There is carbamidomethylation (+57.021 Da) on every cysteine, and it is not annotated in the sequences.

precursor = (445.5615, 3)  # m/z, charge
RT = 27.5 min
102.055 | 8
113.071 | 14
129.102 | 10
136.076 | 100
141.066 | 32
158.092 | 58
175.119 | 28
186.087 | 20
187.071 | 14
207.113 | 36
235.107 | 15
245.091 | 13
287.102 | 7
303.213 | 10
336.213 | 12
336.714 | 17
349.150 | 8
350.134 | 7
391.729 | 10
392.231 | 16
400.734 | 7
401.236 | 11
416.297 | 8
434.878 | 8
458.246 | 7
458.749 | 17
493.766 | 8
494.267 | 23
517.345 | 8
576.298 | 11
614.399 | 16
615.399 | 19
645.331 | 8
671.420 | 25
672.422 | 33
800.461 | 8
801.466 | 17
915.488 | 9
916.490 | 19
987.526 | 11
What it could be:
#1 NAYADEGPTLKR - confident, 99%
PTMs: none
Elemental formula: C57H91N17O20
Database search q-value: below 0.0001
Protein: Large ribosomal subunit protein uL22 (rplV, A0A9R0U636)
Residues whose order the peaks leave open: N1-A2
Marked peaks:
Y immonium: 136.076
a2: 158.092
AY-CO internal: 207.113
y1: 175.119
y6: 671.420
b2: 186.087
y5: 614.399
AY internal: 235.107
AD internal: 187.071
y6 2+: 336.213
y7-H2O 2+: 391.729
y2: 303.213
y8: 915.488
y4: 517.345
y7: 800.461
y3: 416.297
y9 2+: 493.766
E immonium: 102.055
b3: 349.150
y8 2+: 458.246
YAD internal: 350.134
y7 2+: 400.734

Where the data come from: The sample derives from Amycolatopsis mediterranei S699. Experimental condition: material: cells. The peptides come from proteins digested with trypsin. The experiment used Q Exactive as its mass spectrometer.